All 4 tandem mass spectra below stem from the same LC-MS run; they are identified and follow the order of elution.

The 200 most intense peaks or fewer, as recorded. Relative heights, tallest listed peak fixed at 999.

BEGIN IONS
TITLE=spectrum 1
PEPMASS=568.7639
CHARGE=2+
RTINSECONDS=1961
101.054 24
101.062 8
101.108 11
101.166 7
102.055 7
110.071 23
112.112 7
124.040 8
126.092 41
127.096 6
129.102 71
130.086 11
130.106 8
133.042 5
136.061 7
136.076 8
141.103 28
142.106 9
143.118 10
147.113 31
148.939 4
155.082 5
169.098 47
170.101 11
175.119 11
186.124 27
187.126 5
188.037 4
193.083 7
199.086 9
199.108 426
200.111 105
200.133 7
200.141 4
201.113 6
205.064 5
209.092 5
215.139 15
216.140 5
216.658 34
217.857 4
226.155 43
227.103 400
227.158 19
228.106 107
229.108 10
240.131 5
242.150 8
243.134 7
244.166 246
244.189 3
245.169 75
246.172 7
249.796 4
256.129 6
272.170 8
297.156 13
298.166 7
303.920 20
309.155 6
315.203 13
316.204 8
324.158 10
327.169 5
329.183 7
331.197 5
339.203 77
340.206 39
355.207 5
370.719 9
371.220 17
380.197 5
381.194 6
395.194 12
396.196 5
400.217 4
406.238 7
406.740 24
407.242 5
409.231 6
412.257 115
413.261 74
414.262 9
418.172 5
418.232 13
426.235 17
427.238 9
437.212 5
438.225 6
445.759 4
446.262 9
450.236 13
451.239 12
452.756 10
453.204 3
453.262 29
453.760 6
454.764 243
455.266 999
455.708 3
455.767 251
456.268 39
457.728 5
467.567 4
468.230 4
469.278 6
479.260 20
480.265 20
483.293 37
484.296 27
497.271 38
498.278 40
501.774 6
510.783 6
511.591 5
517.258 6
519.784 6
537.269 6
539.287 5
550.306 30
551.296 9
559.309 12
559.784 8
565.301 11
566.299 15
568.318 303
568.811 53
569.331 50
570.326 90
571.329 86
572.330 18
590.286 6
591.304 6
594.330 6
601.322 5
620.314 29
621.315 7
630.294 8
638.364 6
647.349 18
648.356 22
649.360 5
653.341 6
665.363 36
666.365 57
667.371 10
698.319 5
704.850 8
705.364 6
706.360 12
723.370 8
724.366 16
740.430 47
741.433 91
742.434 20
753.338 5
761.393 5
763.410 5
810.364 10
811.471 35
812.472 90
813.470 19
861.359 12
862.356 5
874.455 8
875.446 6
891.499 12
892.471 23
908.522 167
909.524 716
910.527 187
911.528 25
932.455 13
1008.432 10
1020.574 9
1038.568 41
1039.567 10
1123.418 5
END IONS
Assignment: KFAC(cam)PEC(cam)PK
Probability correct: 90%
Modified residues: carbamidomethylation on C4 and carbamidomethylation on C7 | Calculated monoisotopic mass: 1135.5154 Da | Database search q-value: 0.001
Identified fragments: y1 147.113, y2 244.166, y5 630.294, y7 861.359, y8 1008.432, y1-H2O 129.102, y1-NH3 130.086, y2-H2O 226.155, a1 101.108, immonium E 102.055, immonium C(cam) 133.042, y1-H2O 13C 130.106, y2 13C 245.169, y2 13C2 246.172, y7 13C 862.356

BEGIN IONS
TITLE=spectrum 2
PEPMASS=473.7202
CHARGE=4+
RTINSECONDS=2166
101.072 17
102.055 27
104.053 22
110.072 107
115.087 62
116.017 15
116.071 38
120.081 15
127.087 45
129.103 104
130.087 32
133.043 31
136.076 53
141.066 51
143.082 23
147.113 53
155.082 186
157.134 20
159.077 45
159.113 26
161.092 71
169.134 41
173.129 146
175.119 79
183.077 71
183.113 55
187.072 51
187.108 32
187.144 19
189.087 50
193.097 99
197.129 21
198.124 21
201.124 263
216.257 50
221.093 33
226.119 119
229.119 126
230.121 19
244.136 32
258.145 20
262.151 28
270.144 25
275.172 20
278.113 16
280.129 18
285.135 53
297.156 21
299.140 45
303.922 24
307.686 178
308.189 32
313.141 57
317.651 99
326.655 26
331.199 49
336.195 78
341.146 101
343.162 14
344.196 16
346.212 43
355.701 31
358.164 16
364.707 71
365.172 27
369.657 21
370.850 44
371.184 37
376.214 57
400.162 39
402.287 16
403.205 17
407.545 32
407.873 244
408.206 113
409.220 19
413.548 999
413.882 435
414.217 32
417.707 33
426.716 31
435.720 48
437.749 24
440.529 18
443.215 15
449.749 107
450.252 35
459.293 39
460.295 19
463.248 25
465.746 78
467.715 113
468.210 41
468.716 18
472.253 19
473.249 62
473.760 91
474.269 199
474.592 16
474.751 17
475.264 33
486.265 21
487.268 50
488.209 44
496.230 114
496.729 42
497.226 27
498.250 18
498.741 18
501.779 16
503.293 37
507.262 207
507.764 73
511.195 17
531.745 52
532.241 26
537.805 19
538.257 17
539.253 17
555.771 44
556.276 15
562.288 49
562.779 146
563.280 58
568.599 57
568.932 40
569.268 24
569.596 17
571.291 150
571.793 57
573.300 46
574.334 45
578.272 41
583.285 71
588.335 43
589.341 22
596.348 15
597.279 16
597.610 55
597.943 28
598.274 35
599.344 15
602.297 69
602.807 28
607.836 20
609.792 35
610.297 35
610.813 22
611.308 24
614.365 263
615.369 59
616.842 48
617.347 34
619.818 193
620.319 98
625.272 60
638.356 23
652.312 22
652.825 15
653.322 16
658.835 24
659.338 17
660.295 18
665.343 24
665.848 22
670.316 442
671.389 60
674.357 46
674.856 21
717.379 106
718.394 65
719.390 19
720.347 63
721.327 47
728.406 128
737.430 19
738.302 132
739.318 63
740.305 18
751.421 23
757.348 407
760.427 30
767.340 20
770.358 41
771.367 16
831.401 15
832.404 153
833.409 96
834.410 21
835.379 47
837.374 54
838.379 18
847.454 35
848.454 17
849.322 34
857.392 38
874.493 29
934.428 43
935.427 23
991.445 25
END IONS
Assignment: TSIRDPC(cam)AGPVC(cam)DC(cam)KR
Probability correct: 90%
Modified residues: carbamidomethylation on C7, carbamidomethylation on C12 and carbamidomethylation on C14 | Calculated monoisotopic mass: 1890.8499 Da | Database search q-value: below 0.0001
Identified fragments: y1 175.119, y3 463.248, y4 578.272, y5 738.302, y5++ 369.657, y6 837.374, y7 934.428, y7++ 467.715, y8 991.445, y8++ 496.230, y9++ 531.745, y11+++ 440.529, y14+++ 568.599, y15+++ 597.610, b2 189.087, b5 573.300, a2 161.092, immonium C(cam) 133.043, y8++ 13C 496.729, y8++ 13C2 497.226, y14+++ 13C 568.932, y14+++ 13C2 569.268, y15+++ 13C 597.943, y15+++ 13C2 598.274, y6 13C 838.379, y7 13C 935.427

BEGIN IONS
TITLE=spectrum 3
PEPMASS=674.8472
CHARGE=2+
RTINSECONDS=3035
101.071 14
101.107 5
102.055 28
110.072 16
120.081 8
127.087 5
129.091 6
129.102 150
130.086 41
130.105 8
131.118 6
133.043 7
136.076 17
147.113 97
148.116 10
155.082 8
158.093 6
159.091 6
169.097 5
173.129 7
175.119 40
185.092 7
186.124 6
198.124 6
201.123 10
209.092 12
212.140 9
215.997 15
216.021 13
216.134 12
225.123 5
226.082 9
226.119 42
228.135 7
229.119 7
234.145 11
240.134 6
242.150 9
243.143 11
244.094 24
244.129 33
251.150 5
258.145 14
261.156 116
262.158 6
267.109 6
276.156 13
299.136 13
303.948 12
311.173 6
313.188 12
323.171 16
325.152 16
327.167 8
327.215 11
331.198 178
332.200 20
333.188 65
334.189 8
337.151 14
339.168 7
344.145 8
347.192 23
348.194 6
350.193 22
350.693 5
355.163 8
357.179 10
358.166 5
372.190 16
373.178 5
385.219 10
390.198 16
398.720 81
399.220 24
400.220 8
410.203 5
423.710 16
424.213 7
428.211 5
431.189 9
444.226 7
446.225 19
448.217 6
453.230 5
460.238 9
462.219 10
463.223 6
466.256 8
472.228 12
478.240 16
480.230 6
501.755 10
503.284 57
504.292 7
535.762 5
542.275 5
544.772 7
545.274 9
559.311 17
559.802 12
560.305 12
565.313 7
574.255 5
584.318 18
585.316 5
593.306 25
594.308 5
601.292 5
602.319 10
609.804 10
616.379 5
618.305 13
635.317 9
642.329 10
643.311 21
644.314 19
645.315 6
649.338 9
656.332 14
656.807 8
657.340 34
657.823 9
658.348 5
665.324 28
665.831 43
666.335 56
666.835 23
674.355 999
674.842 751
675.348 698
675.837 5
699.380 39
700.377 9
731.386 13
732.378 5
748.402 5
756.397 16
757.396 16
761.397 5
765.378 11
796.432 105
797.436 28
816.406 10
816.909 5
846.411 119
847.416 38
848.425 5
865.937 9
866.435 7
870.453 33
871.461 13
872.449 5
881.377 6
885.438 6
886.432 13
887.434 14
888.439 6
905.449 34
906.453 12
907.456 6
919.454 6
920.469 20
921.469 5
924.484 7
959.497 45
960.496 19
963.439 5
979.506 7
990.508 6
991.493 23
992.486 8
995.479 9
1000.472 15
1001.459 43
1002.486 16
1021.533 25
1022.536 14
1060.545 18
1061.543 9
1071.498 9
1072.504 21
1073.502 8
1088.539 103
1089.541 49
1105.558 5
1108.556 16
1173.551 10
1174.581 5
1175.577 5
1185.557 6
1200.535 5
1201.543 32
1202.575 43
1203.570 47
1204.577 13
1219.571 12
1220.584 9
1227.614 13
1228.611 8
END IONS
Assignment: LGRQEFDLENK
Probability correct: 99%
Modified residues: none | Calculated monoisotopic mass: 1347.6783 Da | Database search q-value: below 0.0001
Identified fragments: y1 147.113, y2 261.156, y3 390.198, y4 503.284, y5 618.305, y6 765.378, b3 327.215, b5 584.318, b6 731.386, b7 846.411, b7++ 423.710, b8 959.497, b9 1088.539, b9++ 544.772, b10 1202.575, y1-H2O 129.102, y1-NH3 130.086, y2-H2O 243.143, y2-NH3 244.129, y3-H2O 372.190, b9-H2O++ 535.762, b10-NH3 1185.557, a9 1060.545, a10 1174.581, precursor-NH3++ 666.335, int(LEN-H2O) 339.168, int(LEN) 357.179, immonium Q 101.071, immonium K 101.107, immonium E 102.055, immonium F 120.081, y1-H2O 13C 130.105, y1 13C 148.116, y2 13C 262.158, b7++ 13C 424.213, y4 13C 504.292, b9++ 13C 545.274, b5 13C 585.316, precursor-NH3++ 13C 666.835, b7 13C 847.416, b7 13C2 848.425, b8 13C 960.496, a9 13C 1061.543, b9 13C 1089.541, a10 13C 1175.577, b10 13C 1203.570, b10 13C2 1204.577
Further peaks fit a co-eluting peptide: RLDEELEDAEK (2+, m/z 673.83): y2 276.156, y3 347.192, b3 385.219, y4 462.219, b7 885.438, b9 1071.498, b10 1200.535

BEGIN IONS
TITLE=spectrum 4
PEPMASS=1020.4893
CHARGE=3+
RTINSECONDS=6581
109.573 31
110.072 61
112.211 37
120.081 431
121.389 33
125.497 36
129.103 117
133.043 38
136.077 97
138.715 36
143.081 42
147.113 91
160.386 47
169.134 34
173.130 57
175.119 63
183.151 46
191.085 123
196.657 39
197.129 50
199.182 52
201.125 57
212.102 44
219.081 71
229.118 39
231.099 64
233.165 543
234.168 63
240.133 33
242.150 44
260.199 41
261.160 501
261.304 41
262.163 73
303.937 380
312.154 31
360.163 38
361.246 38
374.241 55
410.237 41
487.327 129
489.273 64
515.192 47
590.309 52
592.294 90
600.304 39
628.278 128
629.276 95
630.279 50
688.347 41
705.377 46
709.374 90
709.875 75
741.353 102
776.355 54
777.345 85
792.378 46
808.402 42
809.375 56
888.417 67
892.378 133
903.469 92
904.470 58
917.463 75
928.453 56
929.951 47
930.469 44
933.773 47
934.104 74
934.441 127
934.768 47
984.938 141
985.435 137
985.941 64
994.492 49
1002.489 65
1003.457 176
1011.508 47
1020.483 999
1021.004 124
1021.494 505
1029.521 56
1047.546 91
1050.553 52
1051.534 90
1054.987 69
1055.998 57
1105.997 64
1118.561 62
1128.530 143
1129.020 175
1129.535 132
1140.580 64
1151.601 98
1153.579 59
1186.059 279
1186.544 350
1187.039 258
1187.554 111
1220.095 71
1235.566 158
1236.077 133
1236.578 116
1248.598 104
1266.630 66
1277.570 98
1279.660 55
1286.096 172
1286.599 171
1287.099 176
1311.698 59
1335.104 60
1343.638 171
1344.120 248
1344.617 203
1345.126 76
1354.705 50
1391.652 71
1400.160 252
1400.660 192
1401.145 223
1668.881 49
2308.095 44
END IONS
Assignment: FLLDTVDFC(cam)DTWERLEEC(cam)KDAGLVK
Probability correct: 90%
Modified residues: carbamidomethylation on C9 and carbamidomethylation on C18 | Calculated monoisotopic mass: 3058.4416 Da | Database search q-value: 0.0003
Identified fragments: y1 147.113, y5 487.327, y12++ 709.374, y15++ 917.463, y17++ 1054.987, y18++ 1128.530, y19++ 1186.059, y20++ 1235.566, y21++ 1286.096, y23++ 1400.160, y23+++ 933.773, b2 261.160, b3 374.241, b4 489.273, b5 590.309, y1-H2O 129.103, y9-NH3 1002.489, y21-NH3++ 1277.570, y22-NH3++ 1335.104, y23-NH3++ 1391.652, a2 233.165, precursor+++ 1020.483, int(AGL) 242.150, immonium F 120.081, immonium C(cam) 133.043, a2 13C 234.168, b2 13C 262.163, y12++ 13C 709.875, y23+++ 13C 934.104, y23+++ 13C2 934.441, y23+++ 13C3 934.768, y20++ 13C 1236.077, y20++ 13C2 1236.578, y21++ 13C 1286.599, y21++ 13C2 1287.099, y23++ 13C 1400.660

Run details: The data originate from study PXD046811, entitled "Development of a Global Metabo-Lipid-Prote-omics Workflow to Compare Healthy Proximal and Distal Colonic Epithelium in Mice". The biological material was derived from Mus musculus. Experimental condition: genotype: wild type; health: healthy. Digest: trypsin. Data were collected with HCD fragmentation on Q Exactive HF-X.